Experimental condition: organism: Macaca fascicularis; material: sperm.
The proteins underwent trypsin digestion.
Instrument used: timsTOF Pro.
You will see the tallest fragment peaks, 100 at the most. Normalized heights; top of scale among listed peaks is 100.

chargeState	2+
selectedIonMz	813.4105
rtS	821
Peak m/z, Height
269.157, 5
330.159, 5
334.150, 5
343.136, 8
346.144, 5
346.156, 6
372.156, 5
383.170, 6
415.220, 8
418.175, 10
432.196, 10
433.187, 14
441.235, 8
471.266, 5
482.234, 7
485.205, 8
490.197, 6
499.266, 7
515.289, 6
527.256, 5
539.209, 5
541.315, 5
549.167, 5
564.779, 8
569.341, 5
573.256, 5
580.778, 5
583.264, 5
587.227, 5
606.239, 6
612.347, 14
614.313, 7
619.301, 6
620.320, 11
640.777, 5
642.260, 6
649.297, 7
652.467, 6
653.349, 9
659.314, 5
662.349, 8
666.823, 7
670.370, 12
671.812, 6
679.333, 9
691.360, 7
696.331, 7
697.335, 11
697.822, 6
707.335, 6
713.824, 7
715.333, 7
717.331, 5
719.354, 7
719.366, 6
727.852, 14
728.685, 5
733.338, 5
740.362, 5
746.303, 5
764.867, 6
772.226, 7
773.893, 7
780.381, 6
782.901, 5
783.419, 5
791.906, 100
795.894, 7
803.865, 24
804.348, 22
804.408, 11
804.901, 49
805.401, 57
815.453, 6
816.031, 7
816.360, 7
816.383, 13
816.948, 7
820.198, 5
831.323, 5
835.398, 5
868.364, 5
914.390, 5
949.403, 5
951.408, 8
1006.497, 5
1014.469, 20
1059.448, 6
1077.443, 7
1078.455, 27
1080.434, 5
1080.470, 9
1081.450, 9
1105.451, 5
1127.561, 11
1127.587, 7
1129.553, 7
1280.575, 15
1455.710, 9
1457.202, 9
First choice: K[+43.0058]PMVLGHEASGTVEK [40%]
Annotated peaks: 269.157 b2; 383.170 b3-NH3; 482.234 b4-NH3; 499.266 b4; 612.347 b5; 620.320 y6; 666.823 b13-H2O 2+; 679.333 y13 2+; 691.360 y7; 719.354 y14-NH3 2+; 727.852 y14 2+; 740.362 b14 2+; 804.408 precursor-H2O 2+; 804.901 precursor-NH3 2+; 805.401 precursor-NH3 2+ 13C; 1006.497 b9; 1014.469 y10; 1127.561 y11